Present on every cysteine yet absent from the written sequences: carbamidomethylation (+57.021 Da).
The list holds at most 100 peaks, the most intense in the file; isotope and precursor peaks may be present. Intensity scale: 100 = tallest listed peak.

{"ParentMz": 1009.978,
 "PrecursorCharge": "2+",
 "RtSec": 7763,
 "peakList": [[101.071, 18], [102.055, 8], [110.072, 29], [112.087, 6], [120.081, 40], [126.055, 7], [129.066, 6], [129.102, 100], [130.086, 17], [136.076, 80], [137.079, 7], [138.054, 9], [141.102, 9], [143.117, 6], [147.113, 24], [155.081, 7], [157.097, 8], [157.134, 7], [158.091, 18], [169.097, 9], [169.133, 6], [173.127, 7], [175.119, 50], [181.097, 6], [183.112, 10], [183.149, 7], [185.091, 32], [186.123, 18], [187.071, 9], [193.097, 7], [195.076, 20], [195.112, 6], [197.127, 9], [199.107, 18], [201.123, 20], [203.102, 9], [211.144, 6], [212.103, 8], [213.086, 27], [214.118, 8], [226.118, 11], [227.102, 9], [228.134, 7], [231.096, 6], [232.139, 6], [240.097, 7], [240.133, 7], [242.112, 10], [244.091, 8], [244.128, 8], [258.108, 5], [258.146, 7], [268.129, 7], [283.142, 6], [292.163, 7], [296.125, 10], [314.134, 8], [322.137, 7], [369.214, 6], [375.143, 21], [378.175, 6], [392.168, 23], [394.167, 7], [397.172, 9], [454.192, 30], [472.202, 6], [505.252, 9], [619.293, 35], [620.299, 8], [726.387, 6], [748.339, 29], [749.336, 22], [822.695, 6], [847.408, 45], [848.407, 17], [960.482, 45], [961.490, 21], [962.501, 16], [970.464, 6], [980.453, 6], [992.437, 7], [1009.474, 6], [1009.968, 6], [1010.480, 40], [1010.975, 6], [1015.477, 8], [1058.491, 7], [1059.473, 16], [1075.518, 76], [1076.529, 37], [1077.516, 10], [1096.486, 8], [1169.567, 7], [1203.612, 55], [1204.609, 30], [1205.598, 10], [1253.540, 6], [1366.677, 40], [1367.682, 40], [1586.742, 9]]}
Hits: {"ETTTGYYKDIVENICGR": "99%"}
Modified residues: only the fixed ones
Theoretical neutral mass: 2017.9415 Da
Explained intensity: 54%
Cleavages seen: 13 of 16
Protein: Lamina-associated polypeptide 2, isoform alpha (TMPO, P42166)
Precursor neutral mass: 2017.941 Da
Identified fragments: 175.119 [y_1]; 232.139 [y_2]; 392.168 [y_3]; 505.252 [y_4]; 619.293 [y_5]; 748.339 [y_6]; 847.408 [y_7]; 960.482 [y_8]; 1075.518 [y_9]; 1203.612 [y_10]; 1366.677 [y_11]; 1586.742 [y_13]; 231.096 [b_2]; 1059.473 [b_9]; 158.091 [y_1-17]; 375.143 [y_3-17]; 1058.491 [y_9-17]; 213.086 [b_2-18]; 314.134 [b_3-18]; 472.202 [b_5-18]; 102.055 [a_1]; 203.102 [a_2]; 1009.968 [precursor(2+)]; 228.134 [NI internal]; 244.091 [EN internal]; 244.128 [KD internal]; 292.163 [YK internal]; 322.137 [TGY internal]; 112.087 [imm. R-17]; 136.076 [imm. Y]; 137.079 [imm. Y isotope]; 620.299 [y_5 isotope]; 749.336 [y_6 isotope]; 848.407 [y_7 isotope]; 961.490 [y_8 isotope]; 962.501 [y_8 2nd isotope]; 1076.529 [y_9 isotope]; 1204.609 [y_10 isotope]; 1367.682 [y_11 isotope]

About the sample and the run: The sample under study is from Homo sapiens. Sample details: strain: HUVEC (primary human umbilical vein endothelial cells); material: endothelial cells; treatment: interleukin 1-beta; extract: nuclear protein fraction; method: label-free DDA, Q Exactive. Protein digestion was performed with trypsin. Fragmentation type: HCD.